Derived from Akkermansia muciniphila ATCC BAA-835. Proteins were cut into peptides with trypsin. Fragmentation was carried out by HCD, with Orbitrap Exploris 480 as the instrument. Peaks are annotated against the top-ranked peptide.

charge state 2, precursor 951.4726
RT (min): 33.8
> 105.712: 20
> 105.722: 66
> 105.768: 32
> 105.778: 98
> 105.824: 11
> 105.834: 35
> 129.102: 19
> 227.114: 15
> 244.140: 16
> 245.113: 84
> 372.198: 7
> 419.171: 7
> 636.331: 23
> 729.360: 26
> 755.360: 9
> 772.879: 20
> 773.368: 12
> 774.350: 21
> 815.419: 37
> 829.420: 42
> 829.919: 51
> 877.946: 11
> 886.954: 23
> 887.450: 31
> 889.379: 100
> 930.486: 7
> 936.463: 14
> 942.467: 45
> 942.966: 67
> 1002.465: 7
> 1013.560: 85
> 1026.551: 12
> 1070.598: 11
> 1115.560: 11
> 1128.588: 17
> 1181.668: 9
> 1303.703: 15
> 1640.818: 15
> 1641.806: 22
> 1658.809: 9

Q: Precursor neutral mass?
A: In daltons, 1900.931, from (m/z − 1.00728) × 2.

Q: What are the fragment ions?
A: 227.114 is b2-NH3, 244.140 is b2, 245.113 is y2, 372.198 is b3, 636.331 is b10++, 729.360 is b12++, 772.879 is b13++, 774.350 is b6, 829.420 is b14++, 829.919 is y14++, 877.946 is b15++, 889.379 is b7, 942.467 is prec-H2O++, 942.966 is prec-NH3++, 1002.465 is b8, 1013.560 is y9, 1115.560 is b9, 1128.588 is y10, 1640.818 is b14-NH3, 1658.809 is y14

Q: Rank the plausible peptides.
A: SRQSWEDLIRGESIPE [very strong]

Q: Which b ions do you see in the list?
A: b2, b3, b6, b7, b8, b9, b10, b12, b13, b14 and b15.

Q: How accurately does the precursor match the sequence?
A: Theoretical m/z 951.4712; mass error +1.4 ppm.

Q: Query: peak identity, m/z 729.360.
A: Assignment for m/z 729.360: b12++, i.e. the first 12 residues (SRQSWEDLIRGE), charge 2+.